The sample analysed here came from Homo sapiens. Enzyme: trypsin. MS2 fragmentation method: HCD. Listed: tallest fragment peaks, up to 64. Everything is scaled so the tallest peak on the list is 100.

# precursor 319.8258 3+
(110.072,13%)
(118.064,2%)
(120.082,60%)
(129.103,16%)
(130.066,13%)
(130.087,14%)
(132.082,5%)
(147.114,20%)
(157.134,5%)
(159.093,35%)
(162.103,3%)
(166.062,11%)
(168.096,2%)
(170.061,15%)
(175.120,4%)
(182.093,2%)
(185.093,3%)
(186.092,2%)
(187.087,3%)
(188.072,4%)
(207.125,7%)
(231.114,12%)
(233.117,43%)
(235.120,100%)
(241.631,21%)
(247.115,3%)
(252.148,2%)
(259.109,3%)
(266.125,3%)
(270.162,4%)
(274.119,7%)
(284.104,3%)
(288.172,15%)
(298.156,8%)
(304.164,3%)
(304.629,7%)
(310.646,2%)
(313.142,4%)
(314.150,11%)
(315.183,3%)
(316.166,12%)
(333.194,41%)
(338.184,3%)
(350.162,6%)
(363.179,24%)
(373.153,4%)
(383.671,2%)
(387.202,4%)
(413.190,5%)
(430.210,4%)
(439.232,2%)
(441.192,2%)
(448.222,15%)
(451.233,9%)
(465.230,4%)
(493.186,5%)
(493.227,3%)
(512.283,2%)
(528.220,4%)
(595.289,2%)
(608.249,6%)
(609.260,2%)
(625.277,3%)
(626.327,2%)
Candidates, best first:
1) PHQFDWK (0.95)
PTMs: none | Molecular formula: C46H60N12O11 | Calculated monoisotopic mass: 956.4505 Da | Error: +5.3 ppm | Matched intensity: 63% | Species: Homo sapiens | Measured neutral mass: 956.456 Da
Ion assignments:
110.072 → imm. H
118.064 → b2^2
120.082 → imm. F
129.103 → y1-H2O
130.087 → y1-NH3
147.114 → y1
159.093 → imm. W
182.093 → b3^2
207.125 → a2
235.120 → b2
247.115 → b4-NH3^2
266.125 → internal-HQ
304.629 → b5-NH3^2
313.142 → b5^2
314.150 → p-NH3^3
315.183 → y2-H2O
316.166 → y2-NH3
333.194 → y2
363.179 → b3
430.210 → y3-H2O
448.222 → y3
493.227 → b4-NH3
528.220 → internal-HQFD
595.289 → y4
608.249 → b5-NH3
625.277 → b5